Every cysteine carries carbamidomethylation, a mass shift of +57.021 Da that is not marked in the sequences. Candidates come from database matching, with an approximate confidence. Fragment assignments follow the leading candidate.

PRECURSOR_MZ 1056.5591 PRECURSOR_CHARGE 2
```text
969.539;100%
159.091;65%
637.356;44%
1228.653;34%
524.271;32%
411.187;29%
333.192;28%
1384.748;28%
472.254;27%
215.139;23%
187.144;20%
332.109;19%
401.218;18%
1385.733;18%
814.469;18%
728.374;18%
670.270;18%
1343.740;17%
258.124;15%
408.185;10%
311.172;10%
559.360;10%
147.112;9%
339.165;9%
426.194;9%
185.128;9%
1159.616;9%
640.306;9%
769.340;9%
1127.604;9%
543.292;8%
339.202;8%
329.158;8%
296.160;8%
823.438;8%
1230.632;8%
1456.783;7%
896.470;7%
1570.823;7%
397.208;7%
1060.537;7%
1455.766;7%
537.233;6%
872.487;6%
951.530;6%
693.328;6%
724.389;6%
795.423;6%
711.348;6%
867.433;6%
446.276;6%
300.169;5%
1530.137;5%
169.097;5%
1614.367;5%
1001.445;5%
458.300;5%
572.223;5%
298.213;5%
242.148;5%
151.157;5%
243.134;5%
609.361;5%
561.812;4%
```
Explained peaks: [(147.112, "y1+ +K"), (333.192, "y2+ +W"), (446.276, "y3+ +I"), (559.360, "y4+ +L"), (872.487, "y7+ +PTD"), (969.539, "y8+ +P"), (1127.604, "y10+ +AS"), (1228.653, "y11+ +T"), (1384.748, "y13+ +GV"), (215.139, "b2+ +TI"), (401.218, "b3+ +W"), (472.254, "b4+ +A"), (543.292, "b5+ +A"), (728.374, "b7+ +NA"), (951.530, "y8-H2O+"), (640.306, "b6-NH3+"), (711.348, "b7-NH3+"), (867.433, "b9-NH3+"), (187.144, "a2+"), (258.124, "int WA"), (296.160, "int PPT"), (300.169, "int IW"), (329.158, "int WAA"), (411.187, "int PPTD"), (524.271, "int PPTDL"), (637.356, "int PPTDLI"), (159.091, "W immonium")]
What it could be:
1. TIWAANAGVTASPPTDLIWK - firm
Chemical formula: C98H150N24O28
Bond coverage: 13 of 19
Precursor neutral mass: 2111.104 Da

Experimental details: Source organism: Homo sapiens. Fragmentation = HCD.